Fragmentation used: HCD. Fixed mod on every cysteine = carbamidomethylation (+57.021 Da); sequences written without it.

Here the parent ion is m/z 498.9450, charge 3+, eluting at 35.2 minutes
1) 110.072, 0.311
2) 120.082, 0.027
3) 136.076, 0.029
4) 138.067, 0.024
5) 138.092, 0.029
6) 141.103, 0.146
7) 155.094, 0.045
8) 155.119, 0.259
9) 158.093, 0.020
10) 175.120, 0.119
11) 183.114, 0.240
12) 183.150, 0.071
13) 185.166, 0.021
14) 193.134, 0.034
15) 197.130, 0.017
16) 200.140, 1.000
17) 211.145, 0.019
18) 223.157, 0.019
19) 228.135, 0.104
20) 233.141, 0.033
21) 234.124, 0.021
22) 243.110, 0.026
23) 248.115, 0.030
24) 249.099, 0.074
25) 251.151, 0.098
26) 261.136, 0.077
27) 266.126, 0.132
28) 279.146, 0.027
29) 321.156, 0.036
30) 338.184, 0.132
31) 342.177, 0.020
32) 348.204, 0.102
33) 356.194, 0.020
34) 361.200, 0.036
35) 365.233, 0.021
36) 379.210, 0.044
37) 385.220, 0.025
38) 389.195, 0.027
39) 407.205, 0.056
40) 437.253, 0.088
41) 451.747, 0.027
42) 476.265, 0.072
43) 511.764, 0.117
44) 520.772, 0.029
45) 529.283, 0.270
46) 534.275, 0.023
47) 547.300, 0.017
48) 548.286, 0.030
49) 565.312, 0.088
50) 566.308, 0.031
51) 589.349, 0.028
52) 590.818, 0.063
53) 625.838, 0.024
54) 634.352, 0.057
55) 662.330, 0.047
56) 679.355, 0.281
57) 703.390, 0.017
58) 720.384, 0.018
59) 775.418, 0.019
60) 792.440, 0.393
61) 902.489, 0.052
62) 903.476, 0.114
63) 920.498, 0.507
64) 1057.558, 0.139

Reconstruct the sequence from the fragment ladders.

Precursor m/z 498.9450, charge 3+, neutral mass 1493.813 Da.

Series: y; read from: C-terminus; start: water plus a proton (19.018):
y1 175.120: +156.102 = R
y2 338.184: +163.064 = Y
y3 437.253: +99.069 = V
y4 565.312: +128.059 = Q
y5 679.355: +114.043 = N
y6 792.440: +113.085 = L/I
y7 920.498: +128.058 = Q
y8 1057.558: +137.060 = H
Last y -> MH+ (whole peptide): 437.26 = an unread stretch

b ions read from the N-terminal end; the starting point is a proton (1.007):
b2 228.135: +227.128 = tentatively A + R, or L/I + N, or Q + V, order unknown
b ion 703.390: +475.255 = an unread stretch

From b 228.135, y 1057.558 and the neutral mass: 210.13 = tentatively L/I + P, order unknown

Reading, N- to C-terminus: [227.128 Da][210.13 Da]HQLNQVYR (unresolved stretches are given as masses). Any L could be I.

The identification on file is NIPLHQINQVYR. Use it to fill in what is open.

NI accounts for the 227.128 gap (calc. 227.127).
PL accounts for the 210.13 gap (calc. 210.137).
Peptide mass: 1493.810 Da (calculated).

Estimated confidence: near certain, 99%
Fragment assignments: a2 200.140, y7 920.498, y6 792.440, imm(H) 110.072, y5 679.355, y8 2+ 529.283, y8 1057.558, HQ internal 266.126, y2 338.184, y1 175.120, y7-NH3 903.476, b2 228.135, PLH internal 348.204, LH internal 251.151, y4 565.312, y3 437.253, PLHQ internal 476.265, IP-CO internal 183.150, y10 2+ 634.352, y5-NH3 662.330, LHQ internal 379.210, y2-NH3 321.156, y4-NH3 548.286, imm(Y) 136.076, y8-NH3 2+ 520.772, PLHQI internal 589.349, NQ internal 243.110, y10-NH3 2+ 625.838, y1-NH3 158.093, NQV internal 342.177, QIN internal 356.194, IP internal 211.145, LH-CO internal 223.157, y6-NH3 775.418, y4-H2O 547.300, b6 703.390